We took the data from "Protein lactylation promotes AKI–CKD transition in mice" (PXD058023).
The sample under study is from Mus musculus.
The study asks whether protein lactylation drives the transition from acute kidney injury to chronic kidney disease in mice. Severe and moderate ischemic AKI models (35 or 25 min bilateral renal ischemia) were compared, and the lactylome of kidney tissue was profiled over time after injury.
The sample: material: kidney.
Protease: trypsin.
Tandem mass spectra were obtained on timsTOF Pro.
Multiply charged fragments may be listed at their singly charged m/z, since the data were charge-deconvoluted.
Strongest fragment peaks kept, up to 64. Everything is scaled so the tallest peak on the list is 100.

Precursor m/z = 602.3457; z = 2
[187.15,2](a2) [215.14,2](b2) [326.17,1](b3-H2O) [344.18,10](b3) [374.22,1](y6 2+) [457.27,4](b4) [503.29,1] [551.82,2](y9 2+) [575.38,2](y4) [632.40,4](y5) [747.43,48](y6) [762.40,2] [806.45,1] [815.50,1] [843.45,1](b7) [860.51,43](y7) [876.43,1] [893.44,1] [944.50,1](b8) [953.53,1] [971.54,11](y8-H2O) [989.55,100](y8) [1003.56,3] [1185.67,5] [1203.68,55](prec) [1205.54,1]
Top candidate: TIELDGK(+86.04)TIK
How sure: 90%
Other contenders: none
Modified residues: hydroxyisobutyrylation on K7; Calculated monoisotopic mass: 1202.6758 Da; Error: +0.9 ppm; Bonds covered: 8 of 9; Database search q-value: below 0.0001; Measured neutral mass: 1202.677 Da; Order taken from the database: I9-K10